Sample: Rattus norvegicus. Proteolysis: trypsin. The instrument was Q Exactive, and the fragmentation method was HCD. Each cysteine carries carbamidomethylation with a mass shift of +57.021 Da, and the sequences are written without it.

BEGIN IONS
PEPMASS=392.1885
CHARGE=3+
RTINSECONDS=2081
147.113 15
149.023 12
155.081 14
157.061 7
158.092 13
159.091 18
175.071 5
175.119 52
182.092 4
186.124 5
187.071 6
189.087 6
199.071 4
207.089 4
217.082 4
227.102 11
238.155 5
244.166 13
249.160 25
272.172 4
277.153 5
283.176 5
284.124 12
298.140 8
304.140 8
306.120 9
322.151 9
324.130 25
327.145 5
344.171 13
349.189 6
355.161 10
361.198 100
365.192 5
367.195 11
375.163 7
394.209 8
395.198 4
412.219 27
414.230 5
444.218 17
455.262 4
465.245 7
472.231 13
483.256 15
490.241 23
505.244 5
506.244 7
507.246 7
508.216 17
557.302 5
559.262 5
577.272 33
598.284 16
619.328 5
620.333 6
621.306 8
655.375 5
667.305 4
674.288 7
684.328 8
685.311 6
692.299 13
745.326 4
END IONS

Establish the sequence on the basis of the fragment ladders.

The precursor appears at m/z 392.1885 with charge 3+; its neutral mass is 1173.544 Da.

Here is the y series, read from the C-terminus and starting from water plus a proton (19.018):
y1 175.119: +156.101 = R
y2 361.198: +186.079 = W
y3 490.241: +129.043 = E
y4 577.272: +87.031 = S
y5 692.299: +115.027 = D
Interval from the last y ion to the full peptide (MH+): 482.25 = a stretch of undetermined residues

Reading from the N-terminal end, the b series starts at a proton (1.007):
b2 186.124: +185.117 = a gap, perhaps G + K
b3 283.176: +97.052 = P
b4 412.219: +129.043 = E
b5 483.256: +71.037 = A
b6 598.284: +115.028 = D
b7 685.311: +87.027 = S
Step from the last b ion to MH+ less water: 471.23 = a stretch of undetermined residues

Combined: [185.117]PEADSEWR. These steps give only the mass of each gap.

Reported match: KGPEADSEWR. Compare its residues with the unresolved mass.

KG weighs 185.116, for the gap of 185.117.
Total: 1173.541 Da calculated, 1173.544 Da from the precursor.

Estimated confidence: 0.99
Fragment annotation: 155.08 = int(GP); 158.09 = y1-NH3; 159.09 = immonium W; 175.12 = y1; 186.12 = b2; 187.07 = int(AD); 189.09 = int(SE-CO); 199.07 = int(SE-H2O); 217.08 = int(SE); 227.10 = int(PE); 283.18 = b3; 284.12 = int(GPE); 298.14 = int(PEA); 344.17 = y2-NH3; 355.16 = int(GPEA); 361.20 = y2; 394.21 = b4-H2O; 412.22 = b4; 455.26 = a5; 465.25 = b5-H2O; 472.23 = y3-H2O; 483.26 = b5; 490.24 = y3; 559.26 = y4-H2O; 577.27 = y4; 598.28 = b6; 667.31 = b7-H2O; 674.29 = y5-H2O; 685.31 = b7; 692.30 = y5; 745.33 = y6-H2O